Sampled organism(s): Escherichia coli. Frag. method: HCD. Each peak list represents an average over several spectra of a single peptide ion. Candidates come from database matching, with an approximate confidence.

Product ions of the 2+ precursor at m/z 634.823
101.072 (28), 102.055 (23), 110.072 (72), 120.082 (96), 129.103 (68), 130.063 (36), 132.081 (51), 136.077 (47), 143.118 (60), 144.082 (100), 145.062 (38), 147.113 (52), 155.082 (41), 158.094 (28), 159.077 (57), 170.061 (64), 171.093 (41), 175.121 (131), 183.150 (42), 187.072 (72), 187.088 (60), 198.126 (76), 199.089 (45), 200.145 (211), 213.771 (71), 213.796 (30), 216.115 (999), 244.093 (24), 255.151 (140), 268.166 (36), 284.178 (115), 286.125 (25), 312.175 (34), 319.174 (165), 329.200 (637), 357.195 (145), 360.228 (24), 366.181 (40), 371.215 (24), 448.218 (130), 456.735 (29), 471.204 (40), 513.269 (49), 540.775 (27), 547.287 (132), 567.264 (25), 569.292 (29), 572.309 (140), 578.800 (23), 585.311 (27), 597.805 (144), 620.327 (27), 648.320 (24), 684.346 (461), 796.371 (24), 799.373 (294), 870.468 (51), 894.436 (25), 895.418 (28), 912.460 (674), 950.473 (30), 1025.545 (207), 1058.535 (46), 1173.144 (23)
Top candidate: (cam)-WILDHVEGSR (near certain, 99%)
Formula: C56H85N17O17
Protein match: Glycerol kinase (glpK, P0A6F3)
Position in protein: 144-153
Taxon: Escherichia coli
Marked peaks: {"y1": 175.121, "y3": 319.174, "y4": 448.218, "y5": 547.287, "y6": 684.346, "y7": 799.373, "y8": 912.460, "y8 2+": 456.735, "y9": 1025.545, "b2": 357.195, "b4": 585.311, "b7": 950.473, "y1-NH3": 158.094, "a1": 216.115, "a2": 329.200, "int GS": 145.062, "int EG-CO": 159.077, "int EG": 187.072, "int LDH": 366.181, "E immonium": 102.055, "H immonium": 110.072}